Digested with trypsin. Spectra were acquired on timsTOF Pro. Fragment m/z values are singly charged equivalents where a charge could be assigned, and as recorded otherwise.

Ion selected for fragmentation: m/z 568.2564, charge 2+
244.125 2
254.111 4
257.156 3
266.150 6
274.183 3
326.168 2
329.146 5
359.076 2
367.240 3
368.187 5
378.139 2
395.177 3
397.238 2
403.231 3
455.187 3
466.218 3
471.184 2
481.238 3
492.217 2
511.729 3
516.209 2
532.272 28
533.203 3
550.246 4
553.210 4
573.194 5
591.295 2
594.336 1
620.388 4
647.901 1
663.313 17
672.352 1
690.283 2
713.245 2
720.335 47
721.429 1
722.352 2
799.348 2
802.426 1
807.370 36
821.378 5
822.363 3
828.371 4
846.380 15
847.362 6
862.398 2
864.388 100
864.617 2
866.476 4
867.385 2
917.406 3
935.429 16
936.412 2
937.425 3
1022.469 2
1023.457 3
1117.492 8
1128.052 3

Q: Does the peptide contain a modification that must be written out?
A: Yes. Mods: acetylation on the N-terminus.

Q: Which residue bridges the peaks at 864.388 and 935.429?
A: The interval measures 71.041 and matches alanine (A), residue mass 71.037.

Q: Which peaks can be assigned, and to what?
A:
403.231,y3 +EVR
532.272,y4 +E
663.313,y5 +M
720.335,y6 +G
807.370,y7 +S
864.388,y8 +G
935.429,y9 +A
1022.469,y10 +S
511.729,y10^2+
329.146,b4
395.177,y7-18^2+
846.380,y8-18
847.362,y8-17
917.406,y9-18
254.111,b3-18
455.187,b6-18

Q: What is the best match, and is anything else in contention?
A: [+42.0106]-ASAGSGMEEVR (confidence 99%)

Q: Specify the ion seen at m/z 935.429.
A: m/z 935.429: y9, the last 9 residues (AGSGMEEVR), charge 1+.